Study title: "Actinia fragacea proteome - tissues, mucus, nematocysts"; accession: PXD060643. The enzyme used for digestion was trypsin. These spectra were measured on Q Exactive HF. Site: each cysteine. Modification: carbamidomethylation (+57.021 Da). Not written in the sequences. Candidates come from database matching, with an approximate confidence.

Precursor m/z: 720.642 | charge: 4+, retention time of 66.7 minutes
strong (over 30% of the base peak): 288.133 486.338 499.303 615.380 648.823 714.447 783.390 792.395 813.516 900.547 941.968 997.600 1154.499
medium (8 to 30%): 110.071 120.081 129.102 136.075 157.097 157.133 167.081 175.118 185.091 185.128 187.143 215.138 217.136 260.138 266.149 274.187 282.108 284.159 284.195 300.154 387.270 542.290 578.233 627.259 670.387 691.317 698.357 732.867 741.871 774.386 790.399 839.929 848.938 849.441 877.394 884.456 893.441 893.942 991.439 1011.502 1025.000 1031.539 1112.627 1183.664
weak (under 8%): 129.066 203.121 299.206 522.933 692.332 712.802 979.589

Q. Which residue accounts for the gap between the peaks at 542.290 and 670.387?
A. Difference 128.097, in line with lysine (K) (residue mass 128.095).

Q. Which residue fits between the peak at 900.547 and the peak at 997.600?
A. Gap of 97.053 observed, consistent with residue mass 97.053 for proline (P).

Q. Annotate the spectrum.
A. 157.10 (internal-PS-CO), 157.13 (internal-LA-CO), 167.08 (internal-PS-H2O), 175.12 (y1), 185.09 (internal-PS), 185.13 (internal-LA), 187.14 (internal-TL-CO), 215.14 (internal-TL), 266.15 (internal-PSV-H2O), 274.19 (y2), 284.16 (internal-PSV), 299.21 (b3), 300.15 (internal-ELG), 387.27 (y3), 486.34 (y4), 499.30 (y9 2+), 542.29 (b5), 615.38 (y5), 627.26 (internal-PDELGD), 648.82 (b12 2+), 670.39 (b6), 698.36 (b13 2+), 714.45 (y6), 732.87 (b14-H2O 2+), 741.87 (b14 2+), 783.39 (b15-H2O 2+), 792.40 (b15 2+), 813.52 (y7), 839.93 (b16-H2O 2+), 848.94 (b16 2+), 849.44 (b16 2+ iso1), 884.46 (b17 2+), 900.55 (y8), 941.97 (b18 2+), 979.59 (y9-H2O), 997.60 (y9), 1011.50 (b9), 1025.00 (b20-H2O 2+), 1112.63 (y10), 1183.66 (y11)

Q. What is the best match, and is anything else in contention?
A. KVAQDKPDELGDVSTLADPSVVEVIVR
Match confidence: confident, 99%

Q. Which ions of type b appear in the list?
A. b3, b5, b6, b9, b12, b13, b14, b15, b16, b17 and b18.

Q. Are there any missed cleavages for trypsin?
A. 1, namely after K1.